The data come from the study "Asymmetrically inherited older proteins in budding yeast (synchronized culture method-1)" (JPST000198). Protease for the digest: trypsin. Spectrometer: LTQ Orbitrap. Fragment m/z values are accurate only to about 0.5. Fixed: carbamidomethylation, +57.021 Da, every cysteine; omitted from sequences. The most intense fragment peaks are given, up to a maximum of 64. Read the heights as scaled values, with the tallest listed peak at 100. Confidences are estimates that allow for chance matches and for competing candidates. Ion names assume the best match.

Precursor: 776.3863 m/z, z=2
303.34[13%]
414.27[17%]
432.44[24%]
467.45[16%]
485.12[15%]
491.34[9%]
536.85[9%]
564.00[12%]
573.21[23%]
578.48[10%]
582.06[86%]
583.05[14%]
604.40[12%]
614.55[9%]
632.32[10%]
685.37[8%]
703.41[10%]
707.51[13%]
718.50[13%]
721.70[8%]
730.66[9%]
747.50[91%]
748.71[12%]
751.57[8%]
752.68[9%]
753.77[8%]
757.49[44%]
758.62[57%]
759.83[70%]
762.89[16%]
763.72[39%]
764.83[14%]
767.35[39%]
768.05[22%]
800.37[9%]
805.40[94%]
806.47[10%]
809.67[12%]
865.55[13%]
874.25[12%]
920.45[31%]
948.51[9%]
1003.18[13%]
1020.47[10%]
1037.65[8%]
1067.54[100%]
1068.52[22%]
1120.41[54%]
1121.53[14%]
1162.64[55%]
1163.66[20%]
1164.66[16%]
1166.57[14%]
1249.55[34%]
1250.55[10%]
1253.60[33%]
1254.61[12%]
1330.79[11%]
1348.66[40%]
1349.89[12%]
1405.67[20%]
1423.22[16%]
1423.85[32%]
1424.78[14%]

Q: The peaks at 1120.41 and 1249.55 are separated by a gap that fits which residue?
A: Peak-to-peak difference 129.14; matches glutamate (E), residue mass 129.04.

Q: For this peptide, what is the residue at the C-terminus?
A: K = lysine.

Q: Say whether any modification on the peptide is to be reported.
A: No, nothing to report.

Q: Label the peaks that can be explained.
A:
  303.34 y3
  718.50 y7
  805.40 y8
  920.45 y9
  1067.54 y10
  1166.57 y11
  1253.60 y12
  1423.85 y14
  632.32 b6
  747.50 b7
  948.51 b9
  1120.41 b11
  1249.55 b12
  1348.66 b13
  1405.67 b14
  414.27 y4-18
  604.40 y6 or a6
  703.41 b14(2+) or y14-18(2+)
  767.35 parent-18(2+)
  806.47 y8 13C
  1068.52 y10 13C
  1121.53 b11 13C
  1250.55 b12 13C
  1254.61 y12 13C
  1424.78 y14 13C

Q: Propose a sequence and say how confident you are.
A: KGISVFDSNGDEVGK (prob. 99%)